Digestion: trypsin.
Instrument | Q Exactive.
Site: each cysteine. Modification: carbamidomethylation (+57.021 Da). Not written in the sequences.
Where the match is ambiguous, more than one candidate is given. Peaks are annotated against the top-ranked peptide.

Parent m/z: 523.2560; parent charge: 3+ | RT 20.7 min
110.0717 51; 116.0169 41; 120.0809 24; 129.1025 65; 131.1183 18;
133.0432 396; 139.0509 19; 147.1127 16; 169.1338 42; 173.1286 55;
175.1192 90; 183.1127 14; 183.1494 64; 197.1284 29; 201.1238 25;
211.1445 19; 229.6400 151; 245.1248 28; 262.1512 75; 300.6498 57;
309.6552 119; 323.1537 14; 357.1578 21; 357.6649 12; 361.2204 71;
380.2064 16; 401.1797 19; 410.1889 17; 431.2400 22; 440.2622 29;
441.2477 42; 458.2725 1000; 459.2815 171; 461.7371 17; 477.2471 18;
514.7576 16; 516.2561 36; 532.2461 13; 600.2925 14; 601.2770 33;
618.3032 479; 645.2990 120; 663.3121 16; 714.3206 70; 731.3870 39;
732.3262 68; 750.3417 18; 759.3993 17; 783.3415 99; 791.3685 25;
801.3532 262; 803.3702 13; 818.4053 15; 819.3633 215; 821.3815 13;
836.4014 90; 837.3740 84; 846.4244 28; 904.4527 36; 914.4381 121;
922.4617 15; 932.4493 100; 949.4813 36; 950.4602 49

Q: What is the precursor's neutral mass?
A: M = (m/z − 1.00728) × 3 = 1566.746 Da.

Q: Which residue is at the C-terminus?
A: Arginine, symbol R.

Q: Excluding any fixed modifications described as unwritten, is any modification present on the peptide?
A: Modifications to report: none.

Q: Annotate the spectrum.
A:
175.1192	y1 +R
262.1512	y2 +S
361.2204	y3 +V
458.2725	y4 +P
229.6400	y4 2+
618.3032	y5 +C
309.6552	y5 2+
731.3870	y6 +I
477.2471	b4
663.3121	b6 +GE
750.3417	b7 +S
837.3740	b8 +S
950.4602	b9 +I
245.1248	y2-NH3
440.2622	y4-H2O
441.2477	y4-NH3
600.2925	y5-H2O
601.2770	y5-NH3
300.6498	y5-H2O 2+
516.2561	b5-H2O
645.2990	b6-H2O
323.1537	b6-H2O 2+
732.3262	b7-H2O
819.3633	b8-H2O
410.1889	b8-H2O 2+
932.4493	b9-H2O
922.4617	a9
169.1338	int(PV-CO)
173.1286	int(SI-CO)
183.1127	int(SI-H2O)
183.1494	int(PL-CO)
197.1284	int(PV)
201.1238	int(SI)
211.1445	int(PL)
357.1578	int(CPV)
110.0717	imm(H)
133.0432	imm(C(cam))
459.2815	y4 isotope

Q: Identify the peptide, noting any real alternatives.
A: EPLHGESSICPVSR [secure, 99%]

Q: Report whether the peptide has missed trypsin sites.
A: Missed sites: 0.